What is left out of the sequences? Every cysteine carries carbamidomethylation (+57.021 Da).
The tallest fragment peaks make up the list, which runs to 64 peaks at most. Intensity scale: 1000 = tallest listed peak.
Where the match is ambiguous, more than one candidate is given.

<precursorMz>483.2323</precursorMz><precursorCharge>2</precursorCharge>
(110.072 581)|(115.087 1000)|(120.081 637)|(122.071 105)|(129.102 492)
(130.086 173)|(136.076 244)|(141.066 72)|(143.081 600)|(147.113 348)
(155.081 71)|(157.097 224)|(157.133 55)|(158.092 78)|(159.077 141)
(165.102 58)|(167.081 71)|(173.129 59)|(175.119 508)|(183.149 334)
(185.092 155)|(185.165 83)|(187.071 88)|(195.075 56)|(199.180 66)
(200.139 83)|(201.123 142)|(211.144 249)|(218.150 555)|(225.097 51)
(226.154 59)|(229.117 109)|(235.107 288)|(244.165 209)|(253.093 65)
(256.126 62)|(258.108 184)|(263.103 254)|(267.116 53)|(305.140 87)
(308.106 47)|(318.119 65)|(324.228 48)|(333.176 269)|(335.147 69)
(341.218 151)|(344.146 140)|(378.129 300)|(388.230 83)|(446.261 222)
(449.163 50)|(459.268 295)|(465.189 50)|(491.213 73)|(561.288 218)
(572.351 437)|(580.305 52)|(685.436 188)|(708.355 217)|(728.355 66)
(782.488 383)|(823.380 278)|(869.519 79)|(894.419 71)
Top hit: AADFDLDAK
Estimated probability: 99%
PTMs: none | Elemental formula: C42H64N10O16 | Monoisotopic mass: 964.4502 Da | Precursor error: -0.1 ppm | Matched intensity: 48% | Bond coverage: 8 of 8 | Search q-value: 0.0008 | Precursor neutral mass: 964.450 Da | Stretches of unproven order: none
Annotated peaks: 115.09 -> a2 | 120.08 -> F immonium | 129.10 -> y1-H2O | 130.09 -> y1-NH3 | 143.08 -> b2 | 147.11 -> y1 | 200.14 -> y2-H2O | 201.12 -> y2-NH3 | 218.15 -> y2 | 258.11 -> b3 | 333.18 -> y3 | 344.15 -> int(DLD) | 378.13 -> int(DFD) | 446.26 -> y4 | 449.16 -> int(ADFD) | 491.21 -> int(DFDL) | 561.29 -> y5 | 708.36 -> y6 | 823.38 -> y7 | 894.42 -> y8

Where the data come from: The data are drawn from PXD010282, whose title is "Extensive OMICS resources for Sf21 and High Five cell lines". Species in the dataset: Spodoptera frugiperda and Trichoplusia ni. Experimental condition: strain: Sf21; material: cells; extract: tryptic peptides, high pH reversed-phase prefractionated; method: MaxQuant Andromeda peak list, HCD FTMS. The protease here was trypsin. Where isotope peaks gave a fragment's charge, it was converted to its singly charged m/z.